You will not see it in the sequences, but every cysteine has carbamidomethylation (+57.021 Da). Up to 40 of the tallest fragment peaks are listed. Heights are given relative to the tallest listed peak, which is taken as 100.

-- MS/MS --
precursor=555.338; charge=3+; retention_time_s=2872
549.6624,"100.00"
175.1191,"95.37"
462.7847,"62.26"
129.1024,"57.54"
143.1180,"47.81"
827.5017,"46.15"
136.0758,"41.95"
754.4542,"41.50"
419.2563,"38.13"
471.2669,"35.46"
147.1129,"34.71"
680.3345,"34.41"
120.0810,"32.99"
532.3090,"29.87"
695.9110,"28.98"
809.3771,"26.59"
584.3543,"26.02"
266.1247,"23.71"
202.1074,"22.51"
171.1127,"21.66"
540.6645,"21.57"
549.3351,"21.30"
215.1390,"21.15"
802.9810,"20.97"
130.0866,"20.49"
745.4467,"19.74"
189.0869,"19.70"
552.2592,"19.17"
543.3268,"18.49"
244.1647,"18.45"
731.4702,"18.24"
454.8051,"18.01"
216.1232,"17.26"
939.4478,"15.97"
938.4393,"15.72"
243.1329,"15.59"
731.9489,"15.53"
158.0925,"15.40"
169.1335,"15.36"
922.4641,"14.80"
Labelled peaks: {"175.1191": "y1", "827.5017": "y7", "754.4542": "y14(2+)", "471.2669": "b5", "584.3543": "b6", "419.2563": "b8(2+)", "532.3090": "b10(2+)", "695.9110": "b13(2+)", "745.4467": "b14(2+)", "158.0925": "y1-NH3", "549.3351": "p-H2O(3+)", "549.6624": "p-NH3(3+)", "143.1180": "internal AV-CO", "171.1127": "internal AV", "215.1390": "internal LT", "243.1329": "internal EI"}
Hits:
1. RSGAVIPRPEILTVR, very strong
Elemental formula: C73H130N24O20
Theoretical neutral mass: 1662.9893 Da
Share of listed intensity explained: 50%
Bond coverage: 7 of 14
Source protein: Large ribosomal subunit protein uL24 C-terminal domain-containing protein (Esi_0357_0010, D7FZ79)
Protein positions: 132-146
Species: Ectocarpus siliculosus
Residues whose order the peaks leave open: S2-V5, P7-R8, P9-E10, I11-T13

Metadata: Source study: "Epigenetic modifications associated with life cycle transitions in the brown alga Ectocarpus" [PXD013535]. The sample comes from Ectocarpus siliculosus. Experimental condition: strain: Ec32; material: histones from isolated nuclei; extract: acid-extracted histones, SDS-PAGE gel band, protease digest. For digestion, trypsin was used. Fragmentation by HCD; spectra measured on Q Exactive HF-X.